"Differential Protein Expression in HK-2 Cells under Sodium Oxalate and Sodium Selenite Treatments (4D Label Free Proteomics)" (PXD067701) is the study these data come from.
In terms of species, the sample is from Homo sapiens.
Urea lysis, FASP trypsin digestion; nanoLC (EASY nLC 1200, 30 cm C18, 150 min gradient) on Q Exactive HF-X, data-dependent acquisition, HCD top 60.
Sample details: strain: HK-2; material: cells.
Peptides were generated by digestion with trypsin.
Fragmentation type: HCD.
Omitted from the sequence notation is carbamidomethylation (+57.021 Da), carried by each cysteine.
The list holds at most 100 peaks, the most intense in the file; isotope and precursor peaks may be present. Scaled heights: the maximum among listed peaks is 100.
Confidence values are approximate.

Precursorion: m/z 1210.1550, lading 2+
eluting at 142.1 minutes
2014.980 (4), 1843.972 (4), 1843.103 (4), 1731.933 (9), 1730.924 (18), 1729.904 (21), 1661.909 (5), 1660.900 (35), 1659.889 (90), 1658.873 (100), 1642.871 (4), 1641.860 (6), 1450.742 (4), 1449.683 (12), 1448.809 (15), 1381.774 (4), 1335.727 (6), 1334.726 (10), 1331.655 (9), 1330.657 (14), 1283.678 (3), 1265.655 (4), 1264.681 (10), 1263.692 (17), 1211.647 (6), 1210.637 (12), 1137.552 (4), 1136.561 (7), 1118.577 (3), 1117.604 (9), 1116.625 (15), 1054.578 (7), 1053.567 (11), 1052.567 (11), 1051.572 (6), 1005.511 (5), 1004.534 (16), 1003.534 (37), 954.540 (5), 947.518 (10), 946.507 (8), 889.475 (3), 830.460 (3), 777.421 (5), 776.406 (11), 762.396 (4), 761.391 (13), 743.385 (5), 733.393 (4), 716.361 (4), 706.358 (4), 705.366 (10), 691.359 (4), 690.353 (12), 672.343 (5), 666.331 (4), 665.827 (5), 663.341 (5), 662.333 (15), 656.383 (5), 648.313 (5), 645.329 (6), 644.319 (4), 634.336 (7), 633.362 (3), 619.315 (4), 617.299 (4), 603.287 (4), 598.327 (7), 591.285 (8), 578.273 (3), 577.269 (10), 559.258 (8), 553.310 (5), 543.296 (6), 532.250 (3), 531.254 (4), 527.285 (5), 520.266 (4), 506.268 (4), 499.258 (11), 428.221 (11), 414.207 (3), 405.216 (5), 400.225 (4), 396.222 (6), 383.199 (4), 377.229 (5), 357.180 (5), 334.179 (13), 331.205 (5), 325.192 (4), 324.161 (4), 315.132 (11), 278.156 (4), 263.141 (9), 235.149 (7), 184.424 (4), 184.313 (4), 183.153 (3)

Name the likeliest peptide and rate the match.
#1 YVAAGDLAPINAFIGGLAAQEVMK (99%)

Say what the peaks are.
278.16,y2
377.23,y3
506.27,y4
634.34,y5
705.37,y6
776.41,y7
889.48,y8
946.51,y9
1003.53,y10
1116.63,y11
1263.69,y12
1334.73,y13
263.14,b2
334.18,b3
405.22,b4
577.27,b6
690.35,b7
761.39,b8
617.30,y5-NH3
1641.86,y16-NH3
559.26,b6-H2O
672.34,b7-H2O
743.39,b8-H2O
235.15,a2
733.39,a8
315.13,internal AAGD
325.19,internal PIN
357.18,internal QEV
428.22,internal AQEV
543.30,internal PINAF
656.38,internal PINAFI
578.27,b6 isotope
691.36,b7 isotope
762.40,b8 isotope
947.52,y9 isotope
1004.53,y10 isotope
1335.73,y13 isotope
1642.87,y16-NH3 isotope

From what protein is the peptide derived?
Ubiquitin-like modifier-activating enzyme 1 (UBA1, P22314), residues 388 to 411.

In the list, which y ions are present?
y2, y3, y4, y5, y6, y7, y8, y9, y10, y11, y12 and y13.